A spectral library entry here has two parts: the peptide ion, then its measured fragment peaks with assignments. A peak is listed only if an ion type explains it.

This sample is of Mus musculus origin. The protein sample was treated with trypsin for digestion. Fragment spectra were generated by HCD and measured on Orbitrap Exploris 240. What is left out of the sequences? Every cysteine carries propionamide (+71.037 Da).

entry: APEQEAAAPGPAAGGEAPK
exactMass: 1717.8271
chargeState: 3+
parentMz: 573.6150
mz_array: [155.08, 169.10, 226.12, 226.16, 227.10, 240.14, 244.17, 252.13, 258.11, 297.16, 298.14, 315.20, 323.17, 355.16, 394.21, 399.21, 426.20, 427.72, 476.25, 483.22, 484.20, 501.26, 555.24, 558.29, 598.28, 626.28, 629.32, 669.32, 679.30, 697.31, 700.36, 740.36, 750.34, 768.35, 797.41, 854.43, 922.42, 951.49]
intensity_array: [329, 232, 108, 108, 97, 103, 553, 48, 82, 59, 46, 144, 224, 302, 78, 999, 70, 78, 664, 46, 236, 87, 287, 626, 54, 324, 729, 114, 78, 622, 551, 127, 51, 682, 449, 615, 526, 213]
ion: ["internal PG", "b2", "internal APG", "y2-H2O", "internal PE", "internal AAP", "y2", "internal PGP", "internal EQ", "internal AAPG", "b3", "y3", "internal APGP", "internal PEQ", "internal PGPAA", "y9++", "b4", "y10++", "y11++", "internal PAAGGE", "internal PEQE", "y5", "b5", "y6", "a6", "b6", "y7", "a7", "b7-H2O", "b7", "y8", "a8", "b8-H2O", "b8", "y9", "y10", "b10", "y11"]
P(correct): 99%

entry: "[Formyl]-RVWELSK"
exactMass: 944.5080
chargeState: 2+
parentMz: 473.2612
mz_array: [101.11, 102.06, 129.10, 130.09, 147.11, 159.09, 185.10, 201.12, 215.14, 216.13, 217.12, 234.15, 243.13, 256.18, 284.17, 300.15, 316.13, 347.23, 453.22, 458.26, 464.26, 470.25, 476.27, 571.30, 599.29, 662.35, 684.38, 712.38, 761.43, 771.41, 781.40, 799.41]
intensity_array: [37, 65, 556, 349, 508, 47, 56, 41, 30, 187, 34, 543, 36, 28, 27, 43, 38, 161, 33, 34, 168, 129, 29, 184, 999, 54, 260, 562, 25, 206, 98, 354]
ion: ["imm K", "imm E", "y1-H2O", "y1-NH3", "y1", "imm W", "b1", "internal LS", "internal EL-CO", "y2-H2O", "y2-NH3", "y2", "internal EL", "a2", "b2", "b4++", "internal WE", "y3", "b3-NH3", "y4-H2O", "p-H2O++", "b3", "y4", "a4", "b4", "y5", "a5", "b5", "y6", "a6", "b6-H2O", "b6"]
P(correct): 90%